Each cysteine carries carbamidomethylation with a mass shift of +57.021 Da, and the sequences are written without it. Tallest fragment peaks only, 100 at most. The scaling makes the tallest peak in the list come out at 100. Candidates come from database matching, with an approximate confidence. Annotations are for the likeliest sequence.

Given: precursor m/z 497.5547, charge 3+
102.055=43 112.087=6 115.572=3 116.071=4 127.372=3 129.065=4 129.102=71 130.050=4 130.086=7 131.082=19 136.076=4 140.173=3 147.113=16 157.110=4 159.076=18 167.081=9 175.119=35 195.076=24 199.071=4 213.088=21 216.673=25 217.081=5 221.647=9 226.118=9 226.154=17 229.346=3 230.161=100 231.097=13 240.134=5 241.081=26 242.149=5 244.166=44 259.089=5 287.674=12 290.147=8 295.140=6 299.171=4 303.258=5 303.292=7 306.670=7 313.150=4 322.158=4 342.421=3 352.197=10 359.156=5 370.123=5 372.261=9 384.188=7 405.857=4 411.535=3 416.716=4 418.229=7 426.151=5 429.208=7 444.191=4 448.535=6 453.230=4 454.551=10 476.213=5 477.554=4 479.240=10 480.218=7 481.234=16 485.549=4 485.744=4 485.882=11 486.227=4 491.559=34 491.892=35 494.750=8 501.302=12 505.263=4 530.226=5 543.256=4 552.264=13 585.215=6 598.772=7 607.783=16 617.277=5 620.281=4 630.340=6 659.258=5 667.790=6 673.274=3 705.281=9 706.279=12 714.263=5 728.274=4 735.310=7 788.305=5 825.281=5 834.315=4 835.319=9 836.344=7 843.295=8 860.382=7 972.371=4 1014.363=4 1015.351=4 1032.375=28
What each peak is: y1 147.113, y2 244.166, y3 372.261, y4 501.302, y5 630.340, y8++ 494.750, y9++ 552.264, b2 259.089, y1-H2O 129.102, y1-NH3 130.086, y2-H2O 226.154, y4-H2O++ 242.149, y5-H2O++ 306.670, y8-H2O++ 485.744, y9-H2O++ 543.256, y10-H2O++ 607.783, b2-H2O 241.081, b3-H2O 370.123, b6-H2O 728.274, b7-H2O 843.295, a1 102.055, a2 231.097, internal DKD 359.156
Assignment: EEEDKDDEEKPK [0.99]
Modified residues: none
Monoisotopic mass: 1489.6420 Da
Precursor mass error: +0.2 ppm
Intensity explained: 32%
Bond coverage: 8 of 11
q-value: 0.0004
Stretches of unproven order: K5-D7

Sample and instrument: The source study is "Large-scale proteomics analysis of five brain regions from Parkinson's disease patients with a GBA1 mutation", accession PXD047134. Sample origin: Homo sapiens. The sample: material: brain tissue; clinical group: control. For digestion, trypsin was used. Fragmentation by HCD; spectra measured on Q Exactive HF.